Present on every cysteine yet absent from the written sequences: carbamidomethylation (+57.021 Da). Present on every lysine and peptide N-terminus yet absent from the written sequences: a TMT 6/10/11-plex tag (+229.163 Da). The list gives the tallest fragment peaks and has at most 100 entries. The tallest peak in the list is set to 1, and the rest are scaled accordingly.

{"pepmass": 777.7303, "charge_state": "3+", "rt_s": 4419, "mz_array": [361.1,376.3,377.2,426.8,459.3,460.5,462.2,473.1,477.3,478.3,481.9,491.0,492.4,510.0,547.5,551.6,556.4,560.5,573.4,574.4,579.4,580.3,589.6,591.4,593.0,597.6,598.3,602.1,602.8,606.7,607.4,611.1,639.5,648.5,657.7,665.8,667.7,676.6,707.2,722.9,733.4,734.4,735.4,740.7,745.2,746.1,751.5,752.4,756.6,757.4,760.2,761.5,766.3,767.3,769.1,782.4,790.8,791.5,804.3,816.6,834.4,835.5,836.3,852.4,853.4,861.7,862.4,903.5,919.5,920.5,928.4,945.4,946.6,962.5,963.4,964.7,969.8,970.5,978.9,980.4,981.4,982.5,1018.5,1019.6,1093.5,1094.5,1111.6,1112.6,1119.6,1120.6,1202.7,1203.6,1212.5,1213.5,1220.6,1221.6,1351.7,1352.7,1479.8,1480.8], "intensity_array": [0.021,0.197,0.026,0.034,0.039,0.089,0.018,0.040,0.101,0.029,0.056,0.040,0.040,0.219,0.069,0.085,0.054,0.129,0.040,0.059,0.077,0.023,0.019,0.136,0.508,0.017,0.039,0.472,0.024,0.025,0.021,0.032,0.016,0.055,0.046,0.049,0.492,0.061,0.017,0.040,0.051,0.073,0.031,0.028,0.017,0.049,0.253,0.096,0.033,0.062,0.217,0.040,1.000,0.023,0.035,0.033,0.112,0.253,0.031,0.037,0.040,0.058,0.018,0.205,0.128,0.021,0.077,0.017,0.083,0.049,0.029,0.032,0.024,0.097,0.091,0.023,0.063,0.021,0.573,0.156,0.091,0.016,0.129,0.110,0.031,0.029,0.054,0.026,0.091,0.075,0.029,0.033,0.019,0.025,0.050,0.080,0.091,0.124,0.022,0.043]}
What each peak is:
ion	m/z
y1	376.3
y1+i	377.2
y2-H2O	459.3
y2	477.3
y2+i	478.3
b2	492.4
b8-H2O^2	551.6
b8^2	560.5
y3-H2O	573.4
y3-NH3	574.4
b3	579.4
b3+i	580.3
y3	591.4
b9-H2O^2	602.1
b10-H2O^2	667.7
y4-H2O	733.4
y4-NH3	734.4
y4-NH3+i	735.4
y4	751.5
y4+i	752.4
b12^2	790.8
y5-H2O	834.4
y5	852.4
y5+i	853.4
b6	919.5
y6-H2O	962.5
b15^2	978.9
y6	980.4
y6+i	981.4
b7	1018.5
y7-H2O	1093.5
y7	1111.6
y7+i	1112.6
b8	1119.6
b8+i	1120.6
b9-NH3	1203.6
y8	1212.5
b9	1220.6
b10	1351.7
b11	1479.8
Call: YVSPQDVTTMQTCNTK, 99%
Modified residues: only the fixed ones | Intensity explained: 51% | Bonds covered: 12 of 15 | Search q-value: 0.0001 | From protein: Protein mono-ADP-ribosyltransferase PARP12 (PARP12, Q9H0J9) | Protein positions: 462-477 | Precursor neutral mass: 2330.169 Da

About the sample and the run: Organism(s): Homo sapiens. Conditions of this sample: run type: fraction series; strain: Jurkat; material: cells; health: T-cell acute lymphoblastic leukemia cell line; time: 4 hours; tmt channels: vehicle (DMSO) x3, ALV1 1 µM, ALV2 1 µM; fraction: 3. The proteins underwent trypsin digestion. MS instrument: Orbitrap Fusion Lumos | fragmentation: CID. Fragment masses are of low resolution, good to about 0.5 m/z.